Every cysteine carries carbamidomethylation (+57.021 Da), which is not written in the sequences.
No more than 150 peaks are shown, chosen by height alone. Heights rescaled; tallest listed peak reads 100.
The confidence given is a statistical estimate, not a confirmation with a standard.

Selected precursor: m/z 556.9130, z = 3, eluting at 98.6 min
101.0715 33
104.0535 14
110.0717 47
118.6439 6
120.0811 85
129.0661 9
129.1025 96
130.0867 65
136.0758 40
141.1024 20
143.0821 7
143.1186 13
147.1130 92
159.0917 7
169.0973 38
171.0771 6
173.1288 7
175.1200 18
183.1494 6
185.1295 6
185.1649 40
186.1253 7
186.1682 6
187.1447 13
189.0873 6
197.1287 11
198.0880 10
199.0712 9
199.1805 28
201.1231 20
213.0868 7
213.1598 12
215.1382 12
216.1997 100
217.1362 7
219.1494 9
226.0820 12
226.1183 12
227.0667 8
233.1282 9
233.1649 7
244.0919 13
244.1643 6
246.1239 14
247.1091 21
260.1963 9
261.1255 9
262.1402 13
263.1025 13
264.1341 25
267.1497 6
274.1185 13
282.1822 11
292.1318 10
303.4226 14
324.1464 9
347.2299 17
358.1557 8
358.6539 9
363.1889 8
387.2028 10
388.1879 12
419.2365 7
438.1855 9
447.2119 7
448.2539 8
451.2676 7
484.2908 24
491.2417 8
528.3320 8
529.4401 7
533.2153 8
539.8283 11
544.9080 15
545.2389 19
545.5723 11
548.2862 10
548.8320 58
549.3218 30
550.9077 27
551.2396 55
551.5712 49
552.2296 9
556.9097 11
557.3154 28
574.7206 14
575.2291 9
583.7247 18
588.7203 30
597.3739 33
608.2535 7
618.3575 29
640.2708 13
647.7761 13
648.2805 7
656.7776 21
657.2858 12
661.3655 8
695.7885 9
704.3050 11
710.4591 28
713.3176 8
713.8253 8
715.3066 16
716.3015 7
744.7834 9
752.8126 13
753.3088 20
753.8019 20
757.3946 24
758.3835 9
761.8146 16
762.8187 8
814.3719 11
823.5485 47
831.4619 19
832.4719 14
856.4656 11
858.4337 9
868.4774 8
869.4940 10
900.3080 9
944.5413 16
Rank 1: QDLPNAMNAAEITDK with a calcium ion in place of two protons (+37.947 Da) (unlocalised)
Confidence: toss-up
Assigned peaks: y1 at 147.1130; y2 at 262.1402; y3 at 363.1889; y10 2+ at 551.2396; y11 2+ at 608.2535; y12 2+ at 656.7776; y13 2+ at 713.3176; b2 at 244.0919; y1-H2O at 129.1025; y1-NH3 at 130.0867; y12-H2O 2+ at 647.7761; y13-H2O 2+ at 704.3050; y14-H2O 2+ at 761.8146; b2-H2O at 226.0820; b2-NH3 at 227.0667; b7-NH3 at 753.3088; a1 at 101.0715; precursor-H2O 3+ at 550.9077; precursor 3+ at 556.9097; immonium M at 104.0535; y12-H2O 2+ M+1 at 648.2805; y13 2+ M+1 at 713.8253

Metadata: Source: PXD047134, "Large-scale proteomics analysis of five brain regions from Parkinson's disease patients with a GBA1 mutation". Organism: Homo sapiens. Conditions of this sample: material: brain tissue; clinical group: idiopathic Parkinson's disease. Proteolytic enzyme: trypsin. Instrument: Q Exactive HF, HCD.